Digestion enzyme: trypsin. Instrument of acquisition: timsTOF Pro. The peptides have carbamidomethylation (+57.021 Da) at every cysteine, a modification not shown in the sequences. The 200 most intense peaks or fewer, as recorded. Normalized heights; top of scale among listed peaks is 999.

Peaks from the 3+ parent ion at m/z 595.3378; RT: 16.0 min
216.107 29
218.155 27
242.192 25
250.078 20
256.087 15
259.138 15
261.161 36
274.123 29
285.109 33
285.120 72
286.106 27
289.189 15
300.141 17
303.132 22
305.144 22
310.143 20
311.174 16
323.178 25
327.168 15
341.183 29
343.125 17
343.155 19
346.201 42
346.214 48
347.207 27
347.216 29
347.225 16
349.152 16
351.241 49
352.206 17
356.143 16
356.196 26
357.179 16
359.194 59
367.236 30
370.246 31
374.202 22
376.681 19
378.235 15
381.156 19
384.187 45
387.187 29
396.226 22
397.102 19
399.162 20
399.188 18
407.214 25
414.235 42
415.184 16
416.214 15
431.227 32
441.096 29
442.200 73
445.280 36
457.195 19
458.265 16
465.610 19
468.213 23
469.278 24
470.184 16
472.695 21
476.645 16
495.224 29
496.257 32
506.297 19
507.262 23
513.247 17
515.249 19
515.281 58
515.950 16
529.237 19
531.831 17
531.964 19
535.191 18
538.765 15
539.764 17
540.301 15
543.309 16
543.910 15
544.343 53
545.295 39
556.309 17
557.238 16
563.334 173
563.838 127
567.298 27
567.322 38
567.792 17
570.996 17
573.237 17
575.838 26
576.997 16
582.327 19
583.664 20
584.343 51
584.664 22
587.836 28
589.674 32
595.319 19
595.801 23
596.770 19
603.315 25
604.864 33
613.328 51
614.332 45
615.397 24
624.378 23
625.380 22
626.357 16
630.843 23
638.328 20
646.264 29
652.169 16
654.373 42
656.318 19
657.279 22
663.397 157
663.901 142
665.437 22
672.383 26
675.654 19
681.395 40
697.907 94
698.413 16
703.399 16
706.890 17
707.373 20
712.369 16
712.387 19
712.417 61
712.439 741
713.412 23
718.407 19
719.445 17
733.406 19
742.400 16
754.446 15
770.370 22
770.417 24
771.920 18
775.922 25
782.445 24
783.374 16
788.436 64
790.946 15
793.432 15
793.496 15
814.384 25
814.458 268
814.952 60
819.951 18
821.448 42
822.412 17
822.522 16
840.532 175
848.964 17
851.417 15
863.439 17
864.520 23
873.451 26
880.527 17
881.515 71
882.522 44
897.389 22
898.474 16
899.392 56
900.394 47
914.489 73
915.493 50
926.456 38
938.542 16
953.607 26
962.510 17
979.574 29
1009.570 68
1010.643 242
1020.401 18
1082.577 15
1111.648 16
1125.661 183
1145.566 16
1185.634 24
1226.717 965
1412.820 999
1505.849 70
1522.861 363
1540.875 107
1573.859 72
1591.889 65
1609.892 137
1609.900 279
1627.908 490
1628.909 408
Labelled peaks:
y15 1412.820
y13 1226.717
y8 712.439
y17 1627.908
y17 13C 1628.909
y16-H2O 1522.861
y17 2+ 814.458
y11 1010.643
y12 1125.661
y9 840.532
y12 2+ 563.334
y14 2+ 663.397
y14 2+ 13C 663.901
y17-H2O 1609.892
y12 2+ 13C 563.838
y16 1540.875
y15-H2O 2+ 697.907
b5-NH3 442.200
int(SQS-H2O) 285.120
y6 544.343
y4 346.214
int(N[Deamidated]GLK) 414.235
b10-H2O 926.456
y5 445.280
y13-H2O 2+ 604.864
int(PAVV) 367.236
int(TN[Deamidated]GL) 387.187
y10 953.607
int(SQS) 303.132
y17 3+ 543.309
y15-H2O 2+ 13C 698.413
y3 289.189
int(QSVT) 416.214
Peptide call: GVSQSVTN[Deamidated]GLKPAVVGAAK
Assignment confidence: 99%
Not ruled out: none close
PTMs: deamidation on N8 | Formula: C77H134N22O26 | Theoretical neutral mass: 1782.9840 Da | Precursor error: +4.3 ppm | Share of listed intensity explained: 59% | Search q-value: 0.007 | Observed mass: 1782.992 Da